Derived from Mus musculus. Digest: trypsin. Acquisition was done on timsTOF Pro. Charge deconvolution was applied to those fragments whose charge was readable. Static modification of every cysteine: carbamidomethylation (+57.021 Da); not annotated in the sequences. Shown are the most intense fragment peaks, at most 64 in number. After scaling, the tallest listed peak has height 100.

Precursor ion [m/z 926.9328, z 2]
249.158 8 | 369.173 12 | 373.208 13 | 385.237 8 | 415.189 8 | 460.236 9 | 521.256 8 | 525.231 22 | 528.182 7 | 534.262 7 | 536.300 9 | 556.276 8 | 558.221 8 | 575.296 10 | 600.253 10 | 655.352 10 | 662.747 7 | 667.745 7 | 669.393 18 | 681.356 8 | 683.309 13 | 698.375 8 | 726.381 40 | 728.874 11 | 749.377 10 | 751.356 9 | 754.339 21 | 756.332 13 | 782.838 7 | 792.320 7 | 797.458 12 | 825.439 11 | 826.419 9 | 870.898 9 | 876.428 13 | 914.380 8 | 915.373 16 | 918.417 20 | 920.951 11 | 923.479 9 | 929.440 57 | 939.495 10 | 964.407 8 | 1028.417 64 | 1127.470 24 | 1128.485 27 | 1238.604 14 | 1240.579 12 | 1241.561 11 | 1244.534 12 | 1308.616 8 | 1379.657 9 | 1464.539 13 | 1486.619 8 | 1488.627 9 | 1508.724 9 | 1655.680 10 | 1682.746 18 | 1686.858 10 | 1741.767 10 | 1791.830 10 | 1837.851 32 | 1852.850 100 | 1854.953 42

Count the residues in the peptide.
A total of 18 residues.

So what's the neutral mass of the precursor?
From (m/z − 1.00728) × 2 we get 1851.851 Da.

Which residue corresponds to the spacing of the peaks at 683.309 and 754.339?
The residue matching the gap of 71.030 is alanine (A), residue mass 71.037.

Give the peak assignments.
525.23,y5+
683.31,y7+
754.34,y8+
914.38,y9+
1028.42,y10+
1127.47,y11+
1240.58,y12+
1486.62,y14+
1682.75,y16+
726.38,b7+
825.44,b8+
939.50,b9+
964.41,y10-CH4SO+
797.46,a8+
918.42,parent-NH3++
1852.85,parent+
369.17,internal-GPVD
556.28,internal-PVDML

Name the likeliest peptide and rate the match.
LGPVDMLVNCAGTSM[Oxidation]SGK [secure]

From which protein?
3-ketodihydrosphingosine reductase (Kdsr, Q6GV12), residues 112 to 129.

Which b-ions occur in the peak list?
b7, b8 and b9.

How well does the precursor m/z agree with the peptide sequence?
The m/z calculates to 926.9337, so the error is -1.0 ppm.